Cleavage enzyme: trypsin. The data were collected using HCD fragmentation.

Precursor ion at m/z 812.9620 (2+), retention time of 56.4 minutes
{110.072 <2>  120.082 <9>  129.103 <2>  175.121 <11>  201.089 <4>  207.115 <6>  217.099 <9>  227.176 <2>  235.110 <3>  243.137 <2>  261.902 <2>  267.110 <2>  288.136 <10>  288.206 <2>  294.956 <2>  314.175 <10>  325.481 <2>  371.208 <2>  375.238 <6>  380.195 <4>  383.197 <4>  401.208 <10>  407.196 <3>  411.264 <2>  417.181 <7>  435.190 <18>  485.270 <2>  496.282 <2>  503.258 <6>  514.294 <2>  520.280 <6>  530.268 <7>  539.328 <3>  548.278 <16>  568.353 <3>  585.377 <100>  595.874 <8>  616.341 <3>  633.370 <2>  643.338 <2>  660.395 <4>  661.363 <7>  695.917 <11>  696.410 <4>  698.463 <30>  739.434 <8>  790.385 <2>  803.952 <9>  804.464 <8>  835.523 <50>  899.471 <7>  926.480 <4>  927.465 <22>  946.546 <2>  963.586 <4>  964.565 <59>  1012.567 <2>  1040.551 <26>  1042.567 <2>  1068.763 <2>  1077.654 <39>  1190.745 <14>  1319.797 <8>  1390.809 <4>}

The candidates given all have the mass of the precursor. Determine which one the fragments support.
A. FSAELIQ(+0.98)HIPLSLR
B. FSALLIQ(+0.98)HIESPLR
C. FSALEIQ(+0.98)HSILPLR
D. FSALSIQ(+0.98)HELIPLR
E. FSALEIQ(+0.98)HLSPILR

A: FSAELIQ(+0.98)HIPLSLR. b and y ion matches: 21 for A, 7 for B, 16 for C, 7 for D and 18 for E.

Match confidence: confident, 99%
Peak annotations: imm(H) (110.072) | imm(F) (120.082) | y1 (175.121) | internal AE (201.089) | a2 (207.115) | b2-H2O (217.099) | internal LI (227.176) | b2 (235.110) | internal EL (243.137) | internal Q(+0.98)H (267.110) | b3-H2O (288.136) | y2 (288.206) | internal AEL (314.175) | y3 (375.238) | internal IQ(+0.98)H (380.195) | internal SAEL (401.208) | a4 (407.196) | internal IPLS (411.264) | b4-H2O (417.181) | b4 (435.190) | a5 (520.280) | b5-H2O (530.268) | y9++ (539.328) | b5 (548.278) | y5-NH3 (568.353) | y5 (585.377) | y10++ (595.874) | a6 (633.370) | y11++ (660.395) | b6 (661.363) | y12++ (695.917) | y6 (698.463) | y13++ (739.434) | precursor-H2O++ (803.952) | y7 (835.523) | a8 (899.471) | b8 (927.465) | y8-H2O (946.546) | y8 (964.565) | b9 (1040.551) | y9 (1077.654) | y10 (1190.745) | y12 (1390.809)